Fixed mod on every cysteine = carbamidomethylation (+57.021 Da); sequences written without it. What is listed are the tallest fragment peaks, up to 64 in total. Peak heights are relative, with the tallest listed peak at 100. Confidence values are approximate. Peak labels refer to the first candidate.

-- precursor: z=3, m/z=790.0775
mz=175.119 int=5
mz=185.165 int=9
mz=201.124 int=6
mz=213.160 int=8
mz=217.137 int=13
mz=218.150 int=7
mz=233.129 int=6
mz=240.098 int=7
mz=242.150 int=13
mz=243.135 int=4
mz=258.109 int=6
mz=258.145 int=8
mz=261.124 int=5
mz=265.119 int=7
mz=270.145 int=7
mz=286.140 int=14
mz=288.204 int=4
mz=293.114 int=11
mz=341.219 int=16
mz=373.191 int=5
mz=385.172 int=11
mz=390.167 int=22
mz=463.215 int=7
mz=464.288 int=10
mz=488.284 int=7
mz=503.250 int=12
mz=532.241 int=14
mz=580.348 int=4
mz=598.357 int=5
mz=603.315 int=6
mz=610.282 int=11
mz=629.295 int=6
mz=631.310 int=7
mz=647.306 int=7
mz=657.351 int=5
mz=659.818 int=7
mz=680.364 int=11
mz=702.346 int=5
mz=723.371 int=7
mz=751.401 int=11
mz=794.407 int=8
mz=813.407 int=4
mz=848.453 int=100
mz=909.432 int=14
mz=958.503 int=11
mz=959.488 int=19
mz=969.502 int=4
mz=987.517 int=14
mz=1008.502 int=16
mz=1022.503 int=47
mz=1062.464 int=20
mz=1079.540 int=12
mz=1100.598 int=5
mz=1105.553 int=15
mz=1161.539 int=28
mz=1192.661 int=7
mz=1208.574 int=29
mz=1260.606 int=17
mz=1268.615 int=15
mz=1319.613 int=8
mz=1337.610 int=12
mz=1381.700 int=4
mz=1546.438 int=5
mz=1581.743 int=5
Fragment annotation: 218.150 is y_2 +AK, 464.288 is y_4 +FV, 680.364 is y_6 +TD, 751.401 is y_7 +A, 848.453 is y_8 +P, 1105.553 is y_10 +EQ, 1268.615 is y_11 +Y, 1381.700 is y_12 +I, 213.160 is b_2 +VL, 341.219 is b_3 +Q, 598.357 is b_6 +IGS, 987.517 is b_9 +PYE, 1100.598 is b_10 +I, 201.124 is y_2-NH3, 958.503 is y_9-H2O, 959.488 is y_9-NH3, 580.348 is b_6-H2O, 969.502 is b_9-H2O, 185.165 is a_2, 258.145 is internal-IGS, 270.145 is internal-PAT, 385.172 is internal-PATD, 390.167 is internal-PYE, 503.250 is internal-PYEI, 532.241 is internal-PATDF, 631.310 is internal-PATDFV
Putative IDs:
1. VLQIGSPYEIYEQPATDFVAK [secure, 99%]
PTMs: none
Elemental formula: C110H166N24O34
Precursor error: +4.6 ppm
Share of listed intensity explained: 47%
Bond coverage: 11 of 20
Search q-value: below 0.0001
Precursor neutral mass: 2367.211 Da
Apparently also in the isolation window: MLQEAVDALFDNSK (2+, m/z 790.89): 373.191 is b_3, 463.215 is y_4, 610.282 is y_5, 723.371 is y_6, 794.407 is y_7, 909.432 is y_8, 1008.502 is y_9, 1079.540 is y_10, 1208.574 is y_11

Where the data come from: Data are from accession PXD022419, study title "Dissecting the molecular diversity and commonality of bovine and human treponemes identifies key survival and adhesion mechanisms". Sample details: organism: Treponema phagedenis; material: cell pellet. Peptides were generated by digestion with trypsin. Tandem mass spectra were obtained on Q Exactive.